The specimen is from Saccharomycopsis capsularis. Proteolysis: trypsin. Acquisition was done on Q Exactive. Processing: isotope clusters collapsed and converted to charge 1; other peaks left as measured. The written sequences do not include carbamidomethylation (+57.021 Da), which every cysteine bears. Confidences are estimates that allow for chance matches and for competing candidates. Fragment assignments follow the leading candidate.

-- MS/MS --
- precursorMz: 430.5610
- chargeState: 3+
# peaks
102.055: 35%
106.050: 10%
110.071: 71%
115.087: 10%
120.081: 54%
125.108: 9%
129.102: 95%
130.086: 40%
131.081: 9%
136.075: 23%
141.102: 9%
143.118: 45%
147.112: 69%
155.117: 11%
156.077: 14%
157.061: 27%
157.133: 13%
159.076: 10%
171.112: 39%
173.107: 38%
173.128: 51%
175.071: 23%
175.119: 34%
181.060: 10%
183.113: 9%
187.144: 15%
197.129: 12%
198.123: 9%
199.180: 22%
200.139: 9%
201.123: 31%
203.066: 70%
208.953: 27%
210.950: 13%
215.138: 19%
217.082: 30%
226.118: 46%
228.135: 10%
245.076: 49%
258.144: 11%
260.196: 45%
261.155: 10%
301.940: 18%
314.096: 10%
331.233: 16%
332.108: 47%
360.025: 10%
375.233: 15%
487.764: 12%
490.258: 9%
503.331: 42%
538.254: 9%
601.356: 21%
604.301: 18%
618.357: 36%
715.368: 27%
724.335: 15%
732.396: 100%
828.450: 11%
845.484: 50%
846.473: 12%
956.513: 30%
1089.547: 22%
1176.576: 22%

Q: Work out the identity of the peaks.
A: y1 +K at 147.112 | y4 +SLR at 503.331 | y5 +D at 618.357 | y6 +N at 732.396 | y7 +L at 845.484 | y8 2+ +E at 487.764 | y9 +D at 1089.547 | y10 +S at 1176.576 | b2 +LS at 201.123 | y1-H2O at 129.102 | y1-NH3 at 130.086 | y3-NH3 2+ at 200.139 | y6-NH3 at 715.368 | y7-NH3 at 828.450 | y8-H2O at 956.513 | b2-H2O at 183.113 | a2 at 173.128 | internal SDE-H2O at 314.096 | internal SDE at 332.108 | immonium E at 102.055

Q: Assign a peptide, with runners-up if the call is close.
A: LSDELNDSLRK - 99%

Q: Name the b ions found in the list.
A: b2.

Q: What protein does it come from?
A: Ribosome biogenesis protein NOP53 (DASC09_024010, A0AAV5QK70, Saccharomycopsis crataegensis), residues 369 to 379.

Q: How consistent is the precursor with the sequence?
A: Computed m/z 430.5614, giving -0.9 ppm error.